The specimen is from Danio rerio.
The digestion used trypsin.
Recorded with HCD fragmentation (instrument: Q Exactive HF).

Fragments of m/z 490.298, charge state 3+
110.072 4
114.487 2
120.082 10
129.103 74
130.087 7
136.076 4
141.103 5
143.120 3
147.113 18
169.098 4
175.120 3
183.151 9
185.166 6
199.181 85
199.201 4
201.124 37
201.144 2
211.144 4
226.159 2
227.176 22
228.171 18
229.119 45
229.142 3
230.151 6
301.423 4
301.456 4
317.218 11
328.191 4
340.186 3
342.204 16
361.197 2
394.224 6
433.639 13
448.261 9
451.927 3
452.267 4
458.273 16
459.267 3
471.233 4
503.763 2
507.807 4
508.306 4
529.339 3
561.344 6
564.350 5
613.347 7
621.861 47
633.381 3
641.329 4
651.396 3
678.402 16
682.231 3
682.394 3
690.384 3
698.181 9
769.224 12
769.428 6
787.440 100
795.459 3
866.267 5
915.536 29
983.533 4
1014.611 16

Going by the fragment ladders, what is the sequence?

From precursor m/z 490.298 and charge 3+, the neutral mass comes to 1467.872 Da.

Beginning at water plus a proton (19.018), read the y ions from the C-terminus:
y1 147.113: +128.095 = K
y3 317.218: +170.105 = a mass that would fit A + V, or G + L/I
y4 448.261: +131.043 = M
y5 561.344: +113.083 = L/I
y6 690.384: +129.040 = E
y7 787.440: +97.056 = P
y8 915.536: +128.096 = K
y9 1014.611: +99.075 = V
Last y ion to whole peptide (MH+): 454.27 = unidentified residues

b series, read from the N-terminus, beginning at a proton (1.007):
b2 227.176: +226.169 = perhaps L/I + L/I
b3 342.204: +115.028 = D

Given the precursor mass, the b ion at 342.204 and the y ion at 1014.611 break bonds that are 113.07 apart: L/I

Combined: [226.169]DLVKPELM[170.105]K. These steps give only the mass of each gap. Mass does not tell L from I, so L stands for either.

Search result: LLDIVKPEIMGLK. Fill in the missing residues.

226.169 = LL (calculated 226.168)
170.105 = GL (calculated 170.106)
Peptide mass: 1467.873 Da (calculated).

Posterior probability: 99%
Peaks accounted for: y7 at 787.440, a2 at 199.181, y1-H2O at 129.103, y11 2+ at 621.861, int(LD) at 229.119, int(LD-CO) at 201.124, y8 at 915.536, b2 at 227.176, y1 at 147.113, int(VK) at 228.171, b3 at 342.204, y12 2+ at 678.402, y8 2+ at 458.273, y9 at 1014.611, y3 at 317.218, y4 at 448.261, y1-NH3 at 130.087, y11-NH3 2+ at 613.347, y5 at 561.344, y7-H2O at 769.428, y7 2+ at 394.224, y10 2+ at 564.350, y9 2+ M+1 at 508.306, y9 2+ at 507.807, y6 at 690.384, int(PEI) at 340.186